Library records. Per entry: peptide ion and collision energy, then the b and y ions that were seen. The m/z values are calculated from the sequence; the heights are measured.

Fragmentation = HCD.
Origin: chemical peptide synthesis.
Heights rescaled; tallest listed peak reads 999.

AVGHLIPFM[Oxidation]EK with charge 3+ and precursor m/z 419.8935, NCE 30
147.113 70 y1
171.113 110 b2
239.642 30 b5 2+
276.155 70 y2
334.160 330 y5 2+
365.193 230 b4
423.191 180 y3
478.277 340 b5
515.773 50 y8 2+
544.284 90 y9 2+
570.259 230 y4
591.361 110 b6
593.818 40 y10 2+
667.312 999 y5
780.396 160 y6
893.480 100 y7

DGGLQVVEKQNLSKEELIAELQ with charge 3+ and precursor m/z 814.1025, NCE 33
147.076 999 y1
173.056 20 b2
230.077 190 b3
260.160 370 y2
343.161 160 b4
389.203 10 y3
460.240 20 y4
471.220 110 b5
570.288 180 b6
573.324 10 y5
641.344 30 b12 2+
669.357 60 b7
798.399 50 b8
813.428 50 b15 2+
877.950 80 b16 2+
926.494 40 b9
934.492 90 b17 2+
991.034 30 b18 2+
1026.552 30 b19 2+
1054.553 30 b10
1168.596 30 b11
1281.680 40 b12
1368.712 20 b13

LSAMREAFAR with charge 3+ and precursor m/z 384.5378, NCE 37
175.119 999 y1
201.123 90 b2
246.156 110 y2
375.206 70 y6 2+
380.195 20 b7 2+
393.224 120 y3
440.727 100 y7 2+
464.262 390 y4
476.245 290 y8 2+
519.761 819 y9 2+
593.304 460 y5

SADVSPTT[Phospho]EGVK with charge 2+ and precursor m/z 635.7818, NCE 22
147.113 50 y1
274.103 440 b3
303.203 30 y3
373.172 310 b4
406.184 30 y7 2+
449.700 60 y8 2+
460.204 260 b5
499.234 40 y9 2+
556.747 100 y10 2+
557.257 20 b6
592.266 40 y11 2+
613.259 20 y5
811.360 729 y7
898.392 999 y8
997.460 110 y9
1112.487 140 y10

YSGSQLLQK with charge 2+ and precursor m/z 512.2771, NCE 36
147.113 260 y1
251.103 330 b2
275.171 450 y2
388.255 569 y3
395.156 10 b4
501.340 320 y4
523.215 10 b5
629.398 100 y5
636.299 20 b6
716.430 160 y6
773.452 809 y7
860.484 999 y8

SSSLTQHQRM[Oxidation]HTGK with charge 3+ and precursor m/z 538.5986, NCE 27
147.113 20 y1
175.071 190 b2
262.103 40 b3
305.182 40 y3
437.222 30 y7 2+
505.751 50 y8 2+
569.780 60 y9 2+
620.304 390 y10 2+
655.307 40 b11 2+
676.846 270 y11 2+
720.362 999 y12 2+
734.341 30 b13 2+
763.878 180 y13 2+

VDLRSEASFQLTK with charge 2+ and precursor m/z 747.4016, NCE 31
147.113 140 y1
215.103 10 b2
248.160 260 y2
361.245 100 y3
429.719 10 b8 2+
484.288 20 b4
489.303 10 y4
503.254 30 b9 2+
567.283 100 b10 2+
623.825 30 b11 2+
636.372 20 y5
640.354 999 y11 2+
674.349 30 b12 2+
697.867 10 y12 2+
700.362 30 b6
723.404 20 y6
771.400 40 b7
794.441 20 y7
858.432 80 b8
1005.500 110 b9
1010.515 30 y9
1133.559 200 b10
1246.643 80 b11
1347.690 40 b12

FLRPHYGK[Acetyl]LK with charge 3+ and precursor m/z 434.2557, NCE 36
147.113 559 y1
209.134 50 b3 2+
244.166 10 y4 2+
260.197 599 y2
261.160 100 b2
325.697 20 y5 2+
326.190 210 b5 2+
394.227 250 y6 2+
407.722 70 b6 2+
417.261 559 b3
430.302 210 y3
436.232 110 b7 2+
442.753 150 y7 2+
487.324 969 y4
514.314 190 b4
520.804 230 y8 2+
577.346 460 y9 2+
650.387 589 y5
651.373 999 b5
787.446 110 y6
814.436 40 b6
871.457 190 b7
884.499 210 y7
1041.563 50 b8

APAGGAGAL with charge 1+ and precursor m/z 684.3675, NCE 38
132.102 150 y1
169.097 999 b2
203.139 160 y2
240.134 240 b3
260.160 130 y3
297.156 320 b4
331.198 50 y4
354.177 979 b5
388.219 50 y5
425.214 320 b6
445.241 80 y6
482.236 529 b7
516.278 30 y7
553.273 110 b8
613.330 270 y8

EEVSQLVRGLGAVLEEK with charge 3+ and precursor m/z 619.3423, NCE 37
147.113 529 y1
259.092 729 b2
276.155 719 y2
358.161 40 b3
405.198 280 y3
471.256 30 b8 2+
518.282 410 y4
536.311 190 y10 2+
585.846 340 y11 2+
617.350 140 y5
642.388 539 y12 2+
688.388 60 y6
706.417 230 y13 2+
745.409 270 y7
749.933 999 y14 2+
799.467 300 y15 2+
858.493 20 y8
863.989 40 y16 2+
915.515 90 y9
998.527 20 b9
1071.616 20 y10
1170.684 30 y11
1283.768 20 y12
1451.822 40 b14

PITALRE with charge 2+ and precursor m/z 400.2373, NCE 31
211.144 90 b2
304.162 20 y2
312.192 20 b3
417.246 30 y3
488.283 110 y4
589.330 999 y5
702.414 390 y6

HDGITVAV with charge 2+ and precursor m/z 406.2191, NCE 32
118.086 999 y1
189.123 742 y2
253.093 599 b2
262.627 14 b5 2+
310.115 328 b3
423.199 542 b4
524.246 742 b5
623.315 514 b6
694.352 143 b7

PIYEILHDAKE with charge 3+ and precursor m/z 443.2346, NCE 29
148.060 610 y1
211.144 452 b2
276.155 147 y2
300.143 305 y5 2+
347.193 242 y3
356.685 84 y6 2+
374.207 105 b3
413.227 147 y7 2+
433.742 42 b7 2+
462.219 305 y4
477.748 158 y8 2+
491.256 147 b8 2+
503.250 400 b4
526.774 53 b9 2+
559.280 999 y9 2+
590.822 21 b10 2+
599.278 579 y5
615.822 294 y10 2+
616.334 379 b5
712.362 294 y6
729.418 53 b6
825.446 305 y7
954.489 200 y8
981.504 11 b8
1117.552 95 y9

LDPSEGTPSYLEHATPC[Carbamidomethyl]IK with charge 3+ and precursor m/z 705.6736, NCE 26
229.118 312 b2
413.716 125 y7 2+
517.280 250 y4
542.246 125 b5
618.328 125 y5
689.365 187 y6
708.353 999 y12 2+
758.877 187 y13 2+
787.388 812 y14 2+
826.424 125 y7
851.909 562 y15 2+
895.425 624 y16 2+
943.951 812 y17 2+
955.467 125 y8
1415.699 125 y12